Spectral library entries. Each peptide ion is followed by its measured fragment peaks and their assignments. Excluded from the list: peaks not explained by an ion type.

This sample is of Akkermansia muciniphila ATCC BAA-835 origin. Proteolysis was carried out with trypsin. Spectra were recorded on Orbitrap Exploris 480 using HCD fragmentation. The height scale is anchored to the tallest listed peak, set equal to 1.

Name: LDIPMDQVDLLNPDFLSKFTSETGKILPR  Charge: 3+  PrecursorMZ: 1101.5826
120.081/0.055 = immonium F
201.126/0.052 = a2
229.123/0.101 = b2
272.172/0.097 = y2
385.257/0.057 = y3
457.211/0.041 = internal-DIPM
472.187/0.165 = internal-PMDQ
571.256/0.144 = internal-PMDQV
732.415/0.043 = y13^2
784.518/0.048 = y7
862.499/0.059 = y15^2
862.993/0.081 = y15^2 M+1
894.449/0.043 = b8-H2O
912.455/0.082 = b8
968.532/0.239 = y17^2
969.034/0.375 = y17^2 M+1
987.865/1.000 = y26^3
1000.582/0.084 = y9
1017.059/0.046 = y18-NH3^2
1025.558/0.381 = y18^2
1073.564/0.042 = y19-NH3^2
1082.106/0.154 = y19^2
1138.629/0.080 = y20^2
1139.140/0.143 = y20^2 M+1
1196.169/0.596 = y21^2
1245.694/0.241 = y22^2
1248.694/0.117 = y11
1309.734/0.114 = y23^2
1367.247/0.216 = y24^2
1432.770/0.116 = y25^2
1463.795/0.054 = y13
1481.297/0.416 = y26^2
Conf.: confident

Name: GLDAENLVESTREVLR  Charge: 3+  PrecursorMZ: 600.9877
102.055/0.025 = immonium E
143.118/0.500 = a2
159.076/0.031 = internal-DA-CO
171.113/0.160 = b2
175.119/0.118 = y1
187.071/0.035 = internal-DA
229.118/0.021 = internal-LD
286.139/0.124 = b3
357.176/0.029 = b4
430.751/0.054 = y7^2
495.273/0.062 = y8^2
544.807/0.166 = y9^2
594.983/0.028 = parent-H2O^3
649.859/0.024 = y11-NH3^2
658.370/0.324 = y11^2
713.889/0.047 = y12-H2O^2
722.891/0.347 = y12^2
758.411/0.433 = y13^2
806.921/0.059 = y14-H2O^2
807.414/0.097 = y14-NH3^2
815.924/1.000 = y14^2
843.469/0.021 = y7-NH3
972.510/0.048 = y8-NH3
1071.576/0.031 = y9-NH3
Conf.: confident